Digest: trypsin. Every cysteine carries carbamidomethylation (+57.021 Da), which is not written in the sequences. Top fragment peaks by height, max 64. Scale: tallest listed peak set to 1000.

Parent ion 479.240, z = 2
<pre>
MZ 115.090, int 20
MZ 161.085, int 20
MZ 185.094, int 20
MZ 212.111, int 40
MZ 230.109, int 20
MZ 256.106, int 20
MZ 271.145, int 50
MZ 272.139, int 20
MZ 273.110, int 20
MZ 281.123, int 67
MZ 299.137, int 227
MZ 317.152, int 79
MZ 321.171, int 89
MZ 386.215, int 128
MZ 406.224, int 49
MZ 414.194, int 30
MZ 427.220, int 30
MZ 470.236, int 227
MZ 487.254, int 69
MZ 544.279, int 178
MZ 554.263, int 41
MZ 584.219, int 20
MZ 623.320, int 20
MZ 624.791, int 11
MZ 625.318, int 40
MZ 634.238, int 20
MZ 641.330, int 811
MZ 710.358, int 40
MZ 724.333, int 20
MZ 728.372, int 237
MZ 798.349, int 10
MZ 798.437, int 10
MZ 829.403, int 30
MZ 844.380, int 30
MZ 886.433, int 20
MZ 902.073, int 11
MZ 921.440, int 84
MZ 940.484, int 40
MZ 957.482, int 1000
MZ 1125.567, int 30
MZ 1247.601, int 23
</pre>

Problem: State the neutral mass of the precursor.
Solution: 956.465 Da, the result of (m/z minus 1.00728) times 2.

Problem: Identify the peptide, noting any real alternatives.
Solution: AGTSPGTPNR
Assignment confidence: 99%

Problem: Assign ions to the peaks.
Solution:
  230.109 b3
  272.139 y2-NH3
  299.137 b4-H2O
  317.152 b4
  321.171 y6++
  386.215 y3
  414.194 b5
  470.236 precursor-H2O++
  487.254 y4
  544.279 y5
  554.263 b7-H2O
  623.320 y6-H2O
  641.330 y6
  710.358 y7-H2O
  728.372 y7
  829.403 y8
  886.433 y9

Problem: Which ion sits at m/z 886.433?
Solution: The peak at m/z 886.433 is the ion y9, which here means the last 9 residues (GTSPGTPNR), charge 1+.

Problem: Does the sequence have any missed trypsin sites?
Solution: It has none.